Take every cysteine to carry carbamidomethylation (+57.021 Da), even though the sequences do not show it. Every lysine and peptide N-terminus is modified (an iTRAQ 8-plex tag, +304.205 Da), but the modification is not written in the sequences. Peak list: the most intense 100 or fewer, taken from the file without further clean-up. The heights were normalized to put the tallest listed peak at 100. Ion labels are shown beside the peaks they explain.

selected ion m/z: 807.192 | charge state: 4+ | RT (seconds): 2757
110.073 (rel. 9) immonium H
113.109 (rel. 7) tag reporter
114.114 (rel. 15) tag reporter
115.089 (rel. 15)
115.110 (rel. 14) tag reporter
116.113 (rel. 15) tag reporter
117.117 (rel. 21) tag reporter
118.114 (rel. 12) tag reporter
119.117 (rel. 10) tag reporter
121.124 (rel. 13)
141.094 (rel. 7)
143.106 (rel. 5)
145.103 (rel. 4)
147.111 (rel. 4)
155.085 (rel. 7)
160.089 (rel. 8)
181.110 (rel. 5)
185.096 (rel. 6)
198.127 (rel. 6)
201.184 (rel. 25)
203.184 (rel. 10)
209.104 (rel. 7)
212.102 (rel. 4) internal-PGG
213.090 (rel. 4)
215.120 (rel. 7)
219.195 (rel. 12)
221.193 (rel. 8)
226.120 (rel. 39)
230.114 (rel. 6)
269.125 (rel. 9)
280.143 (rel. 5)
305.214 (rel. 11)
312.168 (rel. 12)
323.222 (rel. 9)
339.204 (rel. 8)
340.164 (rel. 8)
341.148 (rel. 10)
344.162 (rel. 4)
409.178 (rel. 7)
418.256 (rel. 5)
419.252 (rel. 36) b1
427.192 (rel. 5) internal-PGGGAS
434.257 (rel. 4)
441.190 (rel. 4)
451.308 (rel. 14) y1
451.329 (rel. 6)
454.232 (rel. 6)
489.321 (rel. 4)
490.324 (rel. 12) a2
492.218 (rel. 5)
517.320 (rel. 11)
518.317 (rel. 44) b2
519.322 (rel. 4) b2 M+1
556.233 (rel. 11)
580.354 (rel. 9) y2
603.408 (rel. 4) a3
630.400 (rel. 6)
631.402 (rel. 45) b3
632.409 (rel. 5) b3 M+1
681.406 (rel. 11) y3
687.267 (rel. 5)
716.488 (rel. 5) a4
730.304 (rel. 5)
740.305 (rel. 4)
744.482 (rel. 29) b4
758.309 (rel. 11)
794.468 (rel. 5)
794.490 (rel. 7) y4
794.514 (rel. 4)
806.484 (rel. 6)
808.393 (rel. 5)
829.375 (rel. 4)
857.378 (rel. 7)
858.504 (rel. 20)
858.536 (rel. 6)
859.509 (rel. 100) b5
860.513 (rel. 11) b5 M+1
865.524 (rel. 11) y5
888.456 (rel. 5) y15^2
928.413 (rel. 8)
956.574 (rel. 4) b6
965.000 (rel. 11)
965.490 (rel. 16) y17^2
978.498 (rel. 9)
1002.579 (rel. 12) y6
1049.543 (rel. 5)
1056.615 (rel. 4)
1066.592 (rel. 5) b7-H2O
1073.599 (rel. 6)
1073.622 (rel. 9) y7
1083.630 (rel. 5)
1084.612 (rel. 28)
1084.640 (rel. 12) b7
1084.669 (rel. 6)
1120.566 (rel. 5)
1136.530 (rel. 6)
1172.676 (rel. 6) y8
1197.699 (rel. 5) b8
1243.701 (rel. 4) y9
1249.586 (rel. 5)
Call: NVLLDPQLVPGGGASEMAVAHALTEK (firm, 99%)
PTMs: only the fixed ones
Formula: C128[13C]14H237N37[15N]2O43S
Calculated mass: 3224.7689 Da
Share of listed intensity explained: 51%
Cleavages seen: 19 of 25
Protein match: T-complex protein 1 subunit gamma (Cct3, P80318)
Position in protein: 400-425
Order not fixed by the main ion series: P10-G11, G12-M17

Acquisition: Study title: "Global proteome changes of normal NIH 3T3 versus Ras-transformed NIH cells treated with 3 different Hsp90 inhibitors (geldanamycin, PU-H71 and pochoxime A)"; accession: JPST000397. The biological source of the sample is Mus musculus. Digestion enzyme: trypsin. These spectra were measured on TripleTOF 5600.